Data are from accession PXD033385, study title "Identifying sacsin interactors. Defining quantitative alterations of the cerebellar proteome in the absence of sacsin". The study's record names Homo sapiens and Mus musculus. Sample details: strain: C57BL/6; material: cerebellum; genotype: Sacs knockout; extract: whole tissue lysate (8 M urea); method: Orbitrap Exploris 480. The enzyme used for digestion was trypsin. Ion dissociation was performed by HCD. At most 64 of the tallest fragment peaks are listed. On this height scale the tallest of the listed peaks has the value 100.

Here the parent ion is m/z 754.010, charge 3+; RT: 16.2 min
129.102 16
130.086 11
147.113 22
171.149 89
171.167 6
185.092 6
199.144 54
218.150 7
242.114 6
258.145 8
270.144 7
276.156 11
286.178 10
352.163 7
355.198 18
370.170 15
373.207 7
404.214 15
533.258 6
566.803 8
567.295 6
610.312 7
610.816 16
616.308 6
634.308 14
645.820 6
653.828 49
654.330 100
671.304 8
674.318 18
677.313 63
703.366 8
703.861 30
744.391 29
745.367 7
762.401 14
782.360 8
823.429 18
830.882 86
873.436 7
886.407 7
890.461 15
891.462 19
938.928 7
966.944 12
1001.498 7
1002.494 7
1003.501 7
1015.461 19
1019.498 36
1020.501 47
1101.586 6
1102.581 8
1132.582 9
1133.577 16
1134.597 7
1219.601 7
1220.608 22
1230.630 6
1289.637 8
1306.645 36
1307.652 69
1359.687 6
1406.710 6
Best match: ETPGSQPSEPC[Carbamidomethyl]SGVSRQEEAK
How sure: 90%
Modified residues: carbamidomethylation on C11
Molecular formula: C90H146N28O38S
Explained intensity: 23%
Bonds covered: 8 of 20
From protein: Microtubule-associated protein 4 (Map4, P27546)
Position in protein: 626-646
Residues whose order the peaks leave open: E1-T2, G4-Q6, S8-E9, P10-S12, G13-E19
Annotated peaks: y1 = 147.113 | y2 = 218.150 | y9 = 1003.501 | y12^2+ = 674.318 | y14^2+ = 782.360 | y15^2+ = 830.882 | y18^2+ = 966.944 | y19^2+ = 1015.461 | y19^3+ = 677.313 | y1-H2O = 129.102 | y1-NH3 = 130.086 | y16-NH3^2+ = 886.407
Probably mixed in: VVSSIEQKTEGAEK (2+, m/z 752.90): b2 = 199.144 | y2 = 276.156 | b3 = 286.178 | b4 = 373.207 | y4 = 404.214 | y5 = 533.258 | y6 = 634.308 | y7 = 762.401 | y8 = 890.461 | y9 = 1019.498 | y10 = 1132.582 | y12 = 1306.645